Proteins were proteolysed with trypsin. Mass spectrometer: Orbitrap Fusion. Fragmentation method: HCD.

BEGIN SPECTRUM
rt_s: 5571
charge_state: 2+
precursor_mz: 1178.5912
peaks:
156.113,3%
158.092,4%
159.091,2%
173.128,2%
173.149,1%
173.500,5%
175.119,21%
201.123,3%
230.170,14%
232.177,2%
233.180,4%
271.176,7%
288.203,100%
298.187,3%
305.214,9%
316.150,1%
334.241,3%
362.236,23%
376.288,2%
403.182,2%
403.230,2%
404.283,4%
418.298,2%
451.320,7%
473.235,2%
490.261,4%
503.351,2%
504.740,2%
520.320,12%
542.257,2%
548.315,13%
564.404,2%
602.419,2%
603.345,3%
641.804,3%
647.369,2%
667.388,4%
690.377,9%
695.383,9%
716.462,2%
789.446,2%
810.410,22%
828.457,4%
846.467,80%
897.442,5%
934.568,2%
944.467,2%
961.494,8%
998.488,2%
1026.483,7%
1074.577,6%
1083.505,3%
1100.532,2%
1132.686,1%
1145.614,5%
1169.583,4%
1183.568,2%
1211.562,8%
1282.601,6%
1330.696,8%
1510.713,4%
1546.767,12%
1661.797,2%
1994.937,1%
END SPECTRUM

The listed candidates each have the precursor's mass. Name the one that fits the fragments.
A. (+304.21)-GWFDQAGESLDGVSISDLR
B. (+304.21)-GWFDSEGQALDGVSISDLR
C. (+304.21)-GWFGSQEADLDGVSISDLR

Option B, (+304.21)-GWFDSEGQALDGVSISDLR.

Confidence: secure, 99%
Fragment ions: 288.203 is y2; 846.467 is y8; 362.236 is b1; 810.410 is b4; 175.119 is y1; 548.315 is b2; 520.320 is a2; 1546.767 is y15; 695.383 is b3; 690.377 is y6; 305.214 is cleaved tag; 1330.696 is y13; 961.494 is y9; 1211.562 is b8; 1026.483 is b6; 271.176 is y2-NH3; 1074.577 is y10; 1282.601 is b9; 897.442 is b5; 1145.614 is y11; 667.388 is a3; 1510.713 is b11; 490.261 is y4; 158.092 is y1-NH3; 1169.583 is parent-H2O++; 828.457 is y8-H2O; 1083.505 is b7; 201.123 is internal SI; 334.241 is a1; 603.345 is y5; 1661.797 is y16; 998.488 is a6; 473.235 is y4-NH3; 403.230 is y3; 403.182 is internal SISD; 1183.568 is a8; 159.091 is imm. W; 173.128 is internal SI-CO; 789.446 is y7; 944.467 is y9-NH3; 1994.937 is y18; 316.150 is internal ISD